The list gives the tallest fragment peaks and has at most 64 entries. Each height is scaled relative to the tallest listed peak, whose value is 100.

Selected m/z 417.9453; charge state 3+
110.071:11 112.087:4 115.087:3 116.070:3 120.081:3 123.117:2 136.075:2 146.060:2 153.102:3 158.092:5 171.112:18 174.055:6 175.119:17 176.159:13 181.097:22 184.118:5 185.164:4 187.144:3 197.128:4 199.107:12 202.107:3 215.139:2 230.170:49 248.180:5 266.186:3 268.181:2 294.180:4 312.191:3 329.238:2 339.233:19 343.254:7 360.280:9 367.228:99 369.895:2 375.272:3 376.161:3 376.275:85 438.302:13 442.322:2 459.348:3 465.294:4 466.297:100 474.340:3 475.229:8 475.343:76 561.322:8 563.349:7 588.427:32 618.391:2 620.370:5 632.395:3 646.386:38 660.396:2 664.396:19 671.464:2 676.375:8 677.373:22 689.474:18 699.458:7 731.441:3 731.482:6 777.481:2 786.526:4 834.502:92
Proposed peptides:
#1 (+229.16)-HVPTLVK(+229.16) | 99%
Formula: C53[13C]8H104N12[15N]2O13 | Mass error: +1.9 ppm | Share of listed intensity explained: 70% | Bond coverage: 6 of 6 | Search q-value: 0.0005 | Protein match: Clathrin/coatomer adaptor adaptin-like N-terminal domain-containing protein (NEMVEDRAFT_v1g102295, A7S2T7)
Marked peaks:
ion	m/z
H immonium	110.07
int(PT-CO)	171.11
int(PT-H2O)	181.10
b_1++	184.12
int(TL-CO)	187.14
int(VP)	197.13
int(PT)	199.11
int(TL)	215.14
intact tag	230.17
int(PTL-H2O)	294.18
int(PTL)	312.19
a_1	339.23
b_1	367.23
y_1	376.28
a_2	438.30
b_2	466.30
y_2	475.34
b_3	563.35
y_3	588.43
b_4-H2O	646.39
b_4	664.40
y_4-H2O	671.46
y_4	689.47
b_5	777.48
y_5	786.53

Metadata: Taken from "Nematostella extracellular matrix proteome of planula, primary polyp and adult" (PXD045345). The sample analysed here came from Nematostella vectensis. Experimental condition: material: decellularized mesoglea (extracellular matrix). Enzyme used for proteolysis: trypsin. Data acquired on Q Exactive.